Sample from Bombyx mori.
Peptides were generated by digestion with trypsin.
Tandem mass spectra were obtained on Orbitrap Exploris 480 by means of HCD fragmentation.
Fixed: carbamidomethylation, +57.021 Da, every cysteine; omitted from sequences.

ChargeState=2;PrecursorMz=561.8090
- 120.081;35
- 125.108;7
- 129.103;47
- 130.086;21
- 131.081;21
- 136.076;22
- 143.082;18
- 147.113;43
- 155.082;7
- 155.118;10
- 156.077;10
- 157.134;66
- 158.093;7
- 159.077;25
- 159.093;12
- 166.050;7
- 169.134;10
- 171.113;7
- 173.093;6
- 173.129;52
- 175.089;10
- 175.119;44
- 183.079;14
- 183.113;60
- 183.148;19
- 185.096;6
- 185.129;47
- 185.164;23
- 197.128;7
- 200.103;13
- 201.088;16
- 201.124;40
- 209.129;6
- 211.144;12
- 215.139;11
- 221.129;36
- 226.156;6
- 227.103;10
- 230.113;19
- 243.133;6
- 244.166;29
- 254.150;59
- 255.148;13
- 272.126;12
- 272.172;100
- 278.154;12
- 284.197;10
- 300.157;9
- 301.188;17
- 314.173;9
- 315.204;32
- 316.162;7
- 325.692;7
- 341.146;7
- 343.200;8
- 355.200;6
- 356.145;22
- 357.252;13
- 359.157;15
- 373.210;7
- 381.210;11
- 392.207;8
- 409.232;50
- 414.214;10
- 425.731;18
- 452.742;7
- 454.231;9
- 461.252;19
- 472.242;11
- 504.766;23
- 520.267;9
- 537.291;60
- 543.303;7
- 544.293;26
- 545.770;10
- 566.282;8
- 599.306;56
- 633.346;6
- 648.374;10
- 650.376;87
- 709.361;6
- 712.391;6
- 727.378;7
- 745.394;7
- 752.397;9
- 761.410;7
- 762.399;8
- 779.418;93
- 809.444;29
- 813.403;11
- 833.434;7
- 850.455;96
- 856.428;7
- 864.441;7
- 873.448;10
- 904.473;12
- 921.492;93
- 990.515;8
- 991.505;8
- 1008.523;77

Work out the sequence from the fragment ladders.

With m/z 561.8090 and charge 2+, the precursor has a neutral mass of 1121.603 Da.

y series from the C-terminal end, starting value H2O + H+ (19.018):
y1 147.113: +128.095 = K
y2 244.166: +97.053 = P
y3 373.210: +129.044 = E
y5 599.306: +226.096 = a gap that could be E + P
y6 712.391: +113.085 = L/I
y7 809.444: +97.053 = P
Last y ion to whole peptide (MH+): 313.17 = a gap of unknown composition

b ladder as read from the N-terminus, with a proton (1.007) as the base:
b2 185.129: +184.122 = a gap that could be A + L/I
b3 314.173: +129.044 = E

Putting the steps together: [184.122 Da]EPL[226.096 Da]EPK. This is not a full sequence. L = Leu or Ile.

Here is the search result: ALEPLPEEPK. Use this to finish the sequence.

- AL: calculated 184.121, observed 184.122
- PE: calculated 226.095, observed 226.096
Total: 1121.597 Da calculated, 1121.603 Da from the precursor.

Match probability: 99%
Labelled peaks:
y1: 147.113
y2: 244.166
y3: 373.210
y5: 599.306
y5++: 300.157
y6: 712.391
y7: 809.444
b2: 185.129
b3: 314.173
y1-H2O: 129.103
y1-NH3: 130.086
y2-H2O: 226.156
y3-H2O: 355.200
a2: 157.134